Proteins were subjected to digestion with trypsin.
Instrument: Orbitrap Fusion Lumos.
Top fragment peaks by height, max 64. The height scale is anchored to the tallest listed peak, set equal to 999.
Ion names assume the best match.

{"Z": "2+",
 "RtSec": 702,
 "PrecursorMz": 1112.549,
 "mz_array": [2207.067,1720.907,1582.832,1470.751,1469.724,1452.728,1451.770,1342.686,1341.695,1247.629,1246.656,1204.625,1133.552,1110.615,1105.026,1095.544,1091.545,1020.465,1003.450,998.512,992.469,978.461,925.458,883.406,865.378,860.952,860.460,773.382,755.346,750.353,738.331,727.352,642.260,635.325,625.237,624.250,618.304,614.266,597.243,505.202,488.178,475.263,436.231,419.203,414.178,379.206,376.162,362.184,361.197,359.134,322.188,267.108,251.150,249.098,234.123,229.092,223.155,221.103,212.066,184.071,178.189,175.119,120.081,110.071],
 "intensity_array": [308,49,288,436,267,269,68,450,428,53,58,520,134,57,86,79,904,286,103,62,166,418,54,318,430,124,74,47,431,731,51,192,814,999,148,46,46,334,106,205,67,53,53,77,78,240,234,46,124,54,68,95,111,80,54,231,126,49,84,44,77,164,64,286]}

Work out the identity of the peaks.
175.119 (y1 +R), 322.188 (y2 +F), 436.231 (y3 +N), 635.325 (y5 +AQ), 750.353 (y6 +D), 865.378 (y7 +D), 978.461 (y8 +I), 1091.545 (y9 +I), 1204.625 (y10 +I), 1341.695 (y11 +H), 1582.832 (y13 +IQ), 860.460 (y14^2 +H), 998.512 (y16^2 +FE), 229.092 (b2 +NN), 376.162 (b3 +F), 505.202 (b4 +E), 642.260 (b5 +H), 755.346 (b6 +I), 883.406 (b7 +Q), 1020.465 (b8 +H), 1133.552 (b9 +I), 419.203 (y3-NH3), 618.304 (y5-NH3), 1452.728 (y12-NH3), 212.066 (b2-NH3), 359.134 (b3-NH3), 488.178 (b4-NH3), 624.250 (b5-H2O), 625.237 (b5-NH3), 1342.686 (b11-NH3), 614.266 (a5), 727.352 (a6), 992.469 (a8), 223.155 (int(HI-CO)), 249.098 (int(EH-H2O)), 251.150 (int(HI)), 267.108 (int(EH)), 379.206 (int(HIQ)), 414.178 (int(FEH)), 110.071 (imm(H)), 120.081 (imm(F))

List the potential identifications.
NNFEHIQHIIIDDAQNFR
Certainty: 99%

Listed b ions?
b2, b3, b4, b5, b6, b7, b8 and b9.

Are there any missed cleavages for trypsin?
None were missed.

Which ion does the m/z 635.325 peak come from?
The peak at m/z 635.325 is assigned to y5, which represents the last 5 residues (AQNFR), charge 1+.